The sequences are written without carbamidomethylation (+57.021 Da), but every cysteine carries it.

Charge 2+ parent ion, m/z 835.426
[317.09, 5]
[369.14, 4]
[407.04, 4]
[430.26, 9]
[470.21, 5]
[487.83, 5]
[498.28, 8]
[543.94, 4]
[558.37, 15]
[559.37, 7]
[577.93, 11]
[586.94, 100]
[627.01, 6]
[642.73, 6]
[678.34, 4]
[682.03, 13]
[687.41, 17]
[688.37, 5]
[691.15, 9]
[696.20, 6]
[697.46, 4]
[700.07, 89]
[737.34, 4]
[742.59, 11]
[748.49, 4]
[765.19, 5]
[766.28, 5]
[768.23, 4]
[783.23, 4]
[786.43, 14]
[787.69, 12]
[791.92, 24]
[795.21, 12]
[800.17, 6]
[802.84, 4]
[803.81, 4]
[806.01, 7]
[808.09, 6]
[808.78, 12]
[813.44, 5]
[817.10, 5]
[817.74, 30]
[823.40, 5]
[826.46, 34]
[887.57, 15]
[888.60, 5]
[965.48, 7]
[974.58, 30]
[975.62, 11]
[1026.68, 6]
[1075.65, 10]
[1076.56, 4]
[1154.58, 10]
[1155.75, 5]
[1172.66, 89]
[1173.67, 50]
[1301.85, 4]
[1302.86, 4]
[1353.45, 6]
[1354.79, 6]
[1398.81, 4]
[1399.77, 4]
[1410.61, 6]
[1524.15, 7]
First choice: (-17.03)-QCPEPTSTVEKLGLK
Match confidence: 0.99
Chemical formula: C72H120N18O25S; Monoisotopic mass: 1668.8393 Da; Precursor neutral mass: 1668.837 Da; Order not shown by the fragments: Q1-C2, L14-K15
Annotation: 586.94 = y11²⁺; 700.07 = y13²⁺; 1172.66 = y11; 1173.67 = y11 13C; 826.46 = precursor-H2O²⁺; 974.58 = y9; 687.41 = y6; 887.57 = y8; 558.37 = y5; 786.43 = y7; 577.93 = y11-H2O²⁺; 975.62 = y9 13C; 1075.65 = y10; 1154.58 = y11-H2O; 430.26 = y4; 691.15 = y13-H2O²⁺; 498.28 = b4; 965.48 = b9-H2O; 559.37 = y5 13C; 696.20 = b6; 1410.61 = b13; 688.37 = y6 13C; 487.83 = y9²⁺; 317.09 = y3; 470.21 = a4; 765.19 = b7-H2O; 888.60 = y8 13C; 1155.75 = y11-H2O 13C; 678.34 = b6-H2O; 783.23 = b7; 1398.81 = y13; 1301.85 = y12; 369.14 = b3; 1302.86 = y12 13C; 1076.56 = y10 13C; 1399.77 = y13 13C

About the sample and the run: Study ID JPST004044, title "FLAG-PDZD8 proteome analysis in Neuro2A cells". Sample from Mus musculus. The study identifies proteins that associate with PDZD8 in mouse neuroblastoma Neuro2A cells. FLAG-PDZD8 complexes were immunopurified from cells stably expressing FLAG-PDZD8 or a control vector, and peptides found in the control were subtracted to define PDZD8 interactors. Sample details: strain: Neuro2A; material: cells; extract: FLAG immunoprecipitate. The peptides come from proteins digested with trypsin. The instrument in this experiment was LTQ Orbitrap. The fragment scans are low resolution (about ±0.5 m/z).